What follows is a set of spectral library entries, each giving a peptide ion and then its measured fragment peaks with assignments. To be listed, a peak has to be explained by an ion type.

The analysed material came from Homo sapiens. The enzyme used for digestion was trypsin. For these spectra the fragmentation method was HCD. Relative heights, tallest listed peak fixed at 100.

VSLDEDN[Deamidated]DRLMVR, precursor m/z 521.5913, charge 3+
Peak: 102.055, Intensity: 43 <immonium E>
Peak: 104.053, Intensity: 13 <immonium M>
Peak: 159.113, Intensity: 29 <a2>
Peak: 175.119, Intensity: 33 <y1>
Peak: 187.108, Intensity: 29 <b2>
Peak: 337.710, Intensity: 17 <y5^2>
Peak: 395.224, Intensity: 83 <y6^2>
Peak: 452.737, Intensity: 38 <y7^2>
Peak: 574.769, Intensity: 30 <y9^2>
Peak: 632.285, Intensity: 50 <y10^2>
Peak: 679.827, Intensity: 7 <y11-18^2>
Peak: 688.827, Intensity: 70 <y11^2>
Peak: 723.336, Intensity: 8 <y12-18^2>
Peak: 732.342, Intensity: 100 <y12^2>
Conf.: 99%

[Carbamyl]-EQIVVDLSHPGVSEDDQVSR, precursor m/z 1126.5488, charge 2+
Peak: 101.072, Intensity: 6 <immonium Q>
Peak: 110.072, Intensity: 5 <immonium H>
Peak: 173.055, Intensity: 9 <b1>
Peak: 175.119, Intensity: 18 <y1>
Peak: 262.152, Intensity: 5 <y2>
Peak: 301.114, Intensity: 37 <b2>
Peak: 386.204, Intensity: 9 <a3>
Peak: 397.174, Intensity: 5 <b3-17>
Peak: 414.198, Intensity: 51 <b3>
Peak: 489.277, Intensity: 24 <y4>
Peak: 496.244, Intensity: 6 <b4-17>
Peak: 513.266, Intensity: 46 <b4>
Peak: 604.306, Intensity: 20 <y5>
Peak: 612.335, Intensity: 16 <b5>
Peak: 663.311, Intensity: 6 <y12^2>
Peak: 719.342, Intensity: 5 <y6>
Peak: 727.362, Intensity: 12 <b6>
Peak: 763.360, Intensity: 14 <y14^2>
Peak: 820.878, Intensity: 9 <y15^2>
Peak: 840.454, Intensity: 5 <b7>
Peak: 870.415, Intensity: 7 <y16^2>
Peak: 919.954, Intensity: 6 <y17^2>
Peak: 927.480, Intensity: 24 <b8>
Peak: 935.408, Intensity: 11 <y8>
Peak: 1032.018, Intensity: 5 <y19-17^2>
Peak: 1046.531, Intensity: 17 <b9-18>
Peak: 1047.516, Intensity: 8 <b9-17>
Peak: 1064.545, Intensity: 7 <b9>
Peak: 1091.494, Intensity: 9 <y10>
Peak: 1118.036, Intensity: 42 <prec-17^2>
Peak: 1188.549, Intensity: 100 <y11>
Peak: 1325.617, Intensity: 21 <y12>
Peak: 1412.641, Intensity: 18 <y13>
Peak: 1525.730, Intensity: 9 <y14>
Peak: 1640.745, Intensity: 12 <y15>
Peak: 1739.807, Intensity: 10 <y16>
Conf.: 99%